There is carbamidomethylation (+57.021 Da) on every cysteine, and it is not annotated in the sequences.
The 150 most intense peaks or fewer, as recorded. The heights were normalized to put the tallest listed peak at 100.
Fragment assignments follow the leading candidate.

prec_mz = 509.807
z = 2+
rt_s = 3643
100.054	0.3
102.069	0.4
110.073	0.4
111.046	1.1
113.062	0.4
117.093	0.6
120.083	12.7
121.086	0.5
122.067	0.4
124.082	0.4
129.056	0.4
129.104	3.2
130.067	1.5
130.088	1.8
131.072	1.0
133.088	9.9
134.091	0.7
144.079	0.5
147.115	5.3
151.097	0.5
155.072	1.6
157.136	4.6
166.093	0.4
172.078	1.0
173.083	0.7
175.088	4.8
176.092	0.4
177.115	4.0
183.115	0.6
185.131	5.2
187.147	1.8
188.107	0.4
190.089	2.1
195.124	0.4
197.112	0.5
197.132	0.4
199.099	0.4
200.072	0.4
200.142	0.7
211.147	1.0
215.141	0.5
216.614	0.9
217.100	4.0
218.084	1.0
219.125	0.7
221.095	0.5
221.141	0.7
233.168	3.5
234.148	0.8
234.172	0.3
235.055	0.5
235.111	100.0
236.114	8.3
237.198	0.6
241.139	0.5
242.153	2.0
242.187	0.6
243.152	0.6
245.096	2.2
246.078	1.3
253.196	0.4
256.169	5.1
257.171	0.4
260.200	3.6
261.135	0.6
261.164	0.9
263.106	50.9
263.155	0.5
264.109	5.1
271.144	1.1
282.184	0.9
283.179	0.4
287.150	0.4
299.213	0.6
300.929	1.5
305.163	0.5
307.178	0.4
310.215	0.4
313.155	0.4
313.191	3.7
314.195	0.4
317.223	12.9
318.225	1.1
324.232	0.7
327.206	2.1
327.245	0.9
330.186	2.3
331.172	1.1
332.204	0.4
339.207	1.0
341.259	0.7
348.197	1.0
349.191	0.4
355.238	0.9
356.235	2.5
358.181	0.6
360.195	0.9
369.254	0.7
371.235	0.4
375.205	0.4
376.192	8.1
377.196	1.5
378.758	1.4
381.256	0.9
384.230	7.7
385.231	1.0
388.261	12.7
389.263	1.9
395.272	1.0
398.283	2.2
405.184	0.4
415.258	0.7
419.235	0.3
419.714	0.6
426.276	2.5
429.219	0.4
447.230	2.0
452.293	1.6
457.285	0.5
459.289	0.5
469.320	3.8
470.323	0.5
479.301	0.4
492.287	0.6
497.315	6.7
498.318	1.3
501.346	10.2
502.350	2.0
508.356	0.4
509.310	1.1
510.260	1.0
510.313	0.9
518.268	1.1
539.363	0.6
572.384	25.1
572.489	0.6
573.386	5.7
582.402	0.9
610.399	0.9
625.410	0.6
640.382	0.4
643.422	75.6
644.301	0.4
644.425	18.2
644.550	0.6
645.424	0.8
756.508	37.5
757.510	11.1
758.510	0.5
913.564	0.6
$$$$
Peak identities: y1 (147.115), y2 (260.200), y3 (317.223), y4 (388.261), y5 (501.346), y6 (572.384), y7 (643.422), y8 (756.508), y8++ (378.758), y9++ (452.293), b2 (263.106), b3 (376.192), b4 (447.230), b5 (518.268), y1-H2O (129.104), y1-NH3 (130.088), y3-H2O (299.213), y4-NH3 (371.235), b2-H2O (245.096), b3-H2O (358.181), b4-H2O (429.219), a2 (235.111), a3 (348.197), a4 (419.235), internal IA-CO (157.136), internal IA (185.131), internal FI-CO (233.168), internal LAG (242.153), internal IAA (256.169), internal FI (261.164), internal ALAG (313.191), internal AALA (327.206), internal FIA (332.204), internal LAGL (355.238), internal IAAL (369.254), imm. F (120.083), imm. F isotope (121.086), internal FI-CO isotope (234.172), a2 isotope (236.114), internal IAA isotope (257.171), b2 isotope (264.109), internal ALAG isotope (314.195), y3 isotope (318.225), b3 isotope (377.196), y4 isotope (389.263), y5 isotope (502.350), y6 isotope (573.386), y7 isotope (644.425), y7 2nd isotope (645.424), y8 isotope (757.510), y8 2nd isotope (758.510)
ID: DFIAALAGLK (very high)
Formula: C48H79N11O13; Calculated mass: 1017.5859 Da; Bond coverage: 9 of 9; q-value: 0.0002; Source protein: Large ribosomal subunit protein uL4 (rplD, A0A1D2KCZ3); Organism: Brochothrix thermosphacta; Observed mass: 1017.599 Da; Residues whose order the peaks leave open: none

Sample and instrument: The sample: material: bacterial cells; medium: meat simulation medium; time: exponential growth phase. Peptides were produced with trypsin as the protease. MS2 spectra: HCD, acquired on Q Exactive HF-X.